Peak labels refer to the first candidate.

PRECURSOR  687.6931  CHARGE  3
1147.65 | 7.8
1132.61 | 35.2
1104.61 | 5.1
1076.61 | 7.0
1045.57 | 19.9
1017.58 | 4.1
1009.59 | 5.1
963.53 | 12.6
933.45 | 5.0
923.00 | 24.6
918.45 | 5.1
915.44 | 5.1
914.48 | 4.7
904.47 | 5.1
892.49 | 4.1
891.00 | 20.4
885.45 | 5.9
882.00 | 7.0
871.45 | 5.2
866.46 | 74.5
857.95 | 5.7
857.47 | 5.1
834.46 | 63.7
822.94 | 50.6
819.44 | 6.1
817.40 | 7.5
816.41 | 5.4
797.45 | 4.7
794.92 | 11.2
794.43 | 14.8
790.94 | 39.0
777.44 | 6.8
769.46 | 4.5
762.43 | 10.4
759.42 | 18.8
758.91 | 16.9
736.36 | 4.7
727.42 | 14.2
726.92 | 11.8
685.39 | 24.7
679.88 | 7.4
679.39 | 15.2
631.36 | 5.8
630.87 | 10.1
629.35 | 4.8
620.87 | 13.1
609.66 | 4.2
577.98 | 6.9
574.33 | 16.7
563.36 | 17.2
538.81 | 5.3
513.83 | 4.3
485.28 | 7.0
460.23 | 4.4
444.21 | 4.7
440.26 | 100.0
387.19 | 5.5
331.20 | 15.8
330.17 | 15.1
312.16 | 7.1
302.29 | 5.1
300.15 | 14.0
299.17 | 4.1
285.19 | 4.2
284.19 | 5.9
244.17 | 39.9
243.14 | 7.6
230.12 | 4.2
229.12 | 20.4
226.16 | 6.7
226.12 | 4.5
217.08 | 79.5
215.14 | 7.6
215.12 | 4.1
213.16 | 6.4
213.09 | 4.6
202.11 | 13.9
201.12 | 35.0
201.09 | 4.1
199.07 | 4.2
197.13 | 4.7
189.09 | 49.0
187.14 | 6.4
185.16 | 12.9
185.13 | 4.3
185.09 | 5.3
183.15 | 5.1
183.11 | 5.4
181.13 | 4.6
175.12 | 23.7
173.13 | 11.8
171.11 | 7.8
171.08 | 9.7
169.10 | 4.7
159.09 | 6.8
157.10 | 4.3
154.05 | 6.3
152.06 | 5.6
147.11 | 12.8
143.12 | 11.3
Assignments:
175.12 → y1 +R
513.83 → y9^2+
563.36 → y10^2+ +V
620.87 → y11^2+ +D
685.39 → y12^2+ +E
758.91 → y13^2+ +M(ox)
794.43 → y14^2+ +A
822.94 → y15^2+ +G
866.46 → y16^2+ +S
577.98 → y16^3+
923.00 → y17^2+ +L
217.08 → b2 +SE
330.17 → b3 +L
726.92 → y13-CH4SO^2+
762.43 → y14-CH4SO^2+
790.94 → y15-CH4SO^2+
834.46 → y16-CH4SO^2+
857.95 → y16-NH3^2+
891.00 → y17-CH4SO^2+
914.48 → y17-NH3^2+
199.07 → b2-H2O
312.16 → b3-H2O
189.09 → a2
387.19 → internal ELSG
727.42 → y13-CH4SO^2+ M+1
759.42 → y13^2+ M+1
Candidates, best first:
1. SELSGAM(ox)EDVVLALIRGER: firm, 99%
PTMs: oxidation on M7; Molecular formula: C86H149N25O31S; Calculated mass: 2060.0572 Da; Backbone bonds with an ion: 10 of 18; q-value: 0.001

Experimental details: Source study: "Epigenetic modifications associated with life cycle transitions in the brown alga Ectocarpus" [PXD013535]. organism=Ectocarpus siliculosus. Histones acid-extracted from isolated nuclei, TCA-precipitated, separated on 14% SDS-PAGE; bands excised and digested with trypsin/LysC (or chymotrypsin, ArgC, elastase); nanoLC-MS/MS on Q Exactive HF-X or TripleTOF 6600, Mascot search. Sample conditions: strain: Ec32; material: histones from isolated nuclei; extract: acid-extracted histones, SDS-PAGE gel band, protease digest. Digestion was done with trypsin. The peptide ions were fragmented by HCD; the mass spectrometer was Q Exactive HF-X.